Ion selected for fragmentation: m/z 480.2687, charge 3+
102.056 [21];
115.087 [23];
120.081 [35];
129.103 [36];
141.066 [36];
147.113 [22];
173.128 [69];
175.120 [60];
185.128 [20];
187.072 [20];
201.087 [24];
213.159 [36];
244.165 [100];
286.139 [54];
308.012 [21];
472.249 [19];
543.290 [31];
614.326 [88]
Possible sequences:
1. ADVLLAEIAANNPK	0.99
Formula: C63H107N17O21; Calculated mass: 1437.7827 Da; Error: +1.1 ppm
Assignments:
| m/z | ion |
|---|---|
| 147.11 | y1 |
| 244.17 | y2 |
| 472.25 | y4 |
| 543.29 | y5 |
| 614.33 | y6 |
| 187.07 | b2 |
| 286.14 | b3 |
| 129.10 | y1-H2O |
| 185.13 | int(LA) |
| 201.09 | int(AE) |
| 213.16 | int(VL) |
| 102.06 | Imm-E |

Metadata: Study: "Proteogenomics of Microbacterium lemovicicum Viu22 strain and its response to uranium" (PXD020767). Sample: Microbacterium sp. LEw-1055. Sample conditions: strain: Viu22. Enzyme: trypsin. Spectra from Q Exactive HF.